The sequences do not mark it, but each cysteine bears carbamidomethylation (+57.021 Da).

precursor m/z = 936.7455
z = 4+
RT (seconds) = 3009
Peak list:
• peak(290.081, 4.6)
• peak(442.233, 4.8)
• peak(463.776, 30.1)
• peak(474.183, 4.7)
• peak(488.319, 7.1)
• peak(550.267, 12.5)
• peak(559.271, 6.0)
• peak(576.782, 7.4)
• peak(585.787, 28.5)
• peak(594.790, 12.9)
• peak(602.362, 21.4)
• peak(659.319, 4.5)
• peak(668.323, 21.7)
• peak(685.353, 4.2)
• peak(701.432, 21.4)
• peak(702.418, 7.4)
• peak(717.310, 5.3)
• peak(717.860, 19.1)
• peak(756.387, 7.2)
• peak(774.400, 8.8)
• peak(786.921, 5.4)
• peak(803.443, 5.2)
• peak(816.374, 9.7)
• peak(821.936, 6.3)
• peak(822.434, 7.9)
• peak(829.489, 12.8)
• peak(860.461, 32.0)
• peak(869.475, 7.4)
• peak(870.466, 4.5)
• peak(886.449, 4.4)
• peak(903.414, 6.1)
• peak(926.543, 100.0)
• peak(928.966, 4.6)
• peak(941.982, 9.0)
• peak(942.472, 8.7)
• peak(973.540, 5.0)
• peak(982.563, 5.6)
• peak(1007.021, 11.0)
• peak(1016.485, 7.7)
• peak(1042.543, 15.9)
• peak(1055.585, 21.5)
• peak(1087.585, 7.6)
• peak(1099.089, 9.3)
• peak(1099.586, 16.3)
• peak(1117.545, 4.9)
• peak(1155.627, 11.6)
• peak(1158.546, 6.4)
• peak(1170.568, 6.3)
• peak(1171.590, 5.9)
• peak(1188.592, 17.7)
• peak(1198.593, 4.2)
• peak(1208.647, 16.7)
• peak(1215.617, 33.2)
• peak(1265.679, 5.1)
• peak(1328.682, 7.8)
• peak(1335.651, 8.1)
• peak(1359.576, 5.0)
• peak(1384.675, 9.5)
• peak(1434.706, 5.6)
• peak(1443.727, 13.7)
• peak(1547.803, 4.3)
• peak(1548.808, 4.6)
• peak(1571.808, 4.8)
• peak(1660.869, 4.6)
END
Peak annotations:
| m/z | ion |
|---|---|
| 290.081 | int. CE |
| 442.233 | int. ALQE |
| 463.776 | y8²⁺ |
| 474.183 | b4 |
| 488.319 | y4 |
| 550.267 | b10-H2O²⁺ |
| 559.271 | b10²⁺ |
| 585.787 | b11-H2O²⁺ |
| 594.790 | b11²⁺ |
| 602.362 | y5 |
| 659.319 | b12-H2O²⁺ |
| 668.323 | b12²⁺ |
| 701.432 | y6 |
| 717.310 | b6 |
| 717.860 | b13²⁺ |
| 774.400 | b14²⁺ |
| 816.374 | b7 |
| 821.936 | y14²⁺ |
| 822.434 | b15-NH3²⁺ |
| 829.489 | y7 |
| 886.449 | y15²⁺ |
| 903.414 | b8 |
| 926.543 | y8 |
| 941.982 | y16-NH3²⁺ |
| 1007.021 | y17²⁺ |
| 1016.485 | b9 |
| 1042.543 | y18²⁺ |
| 1055.585 | y9 |
| 1099.089 | y19²⁺ |
| 1099.586 | y19²⁺ M+1 |
| 1117.545 | b10 |
| 1155.627 | y20²⁺ |
| 1170.568 | b11-H2O |
| 1188.592 | b11 |
| 1198.593 | y10-NH3 |
| 1208.647 | b22²⁺ |
| 1215.617 | y10 |
| 1328.682 | y11 |
| 1335.651 | b12 |
| 1434.706 | b13 |
| 1443.727 | y12 |
| 1547.803 | b14 |
| 1548.808 | b14 M+1 |
| 1571.808 | y13 |
| 1660.869 | b15 |
Best hit: NTEEKDVSLTAFVLIALQEAKDICEPQVNSLLR, probability 0.99
Formula: C163H271N43O55S
Monoisotopic mass: 3742.9451 Da
Share of listed intensity explained: 81%
Bond coverage: 24 of 32
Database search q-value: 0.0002
Precursor neutral mass: 3742.953 Da

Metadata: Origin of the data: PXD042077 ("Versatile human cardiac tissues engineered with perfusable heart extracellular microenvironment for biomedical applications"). The sample was obtained from Sus scrofa domesticus. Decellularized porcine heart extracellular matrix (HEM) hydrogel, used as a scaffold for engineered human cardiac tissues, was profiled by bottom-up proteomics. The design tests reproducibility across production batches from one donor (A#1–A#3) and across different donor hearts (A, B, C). Sample conditions: material: decellularized heart extracellular matrix hydrogel. Protein digestion was performed with trypsin. Recorded with HCD fragmentation (instrument: Q Exactive HF).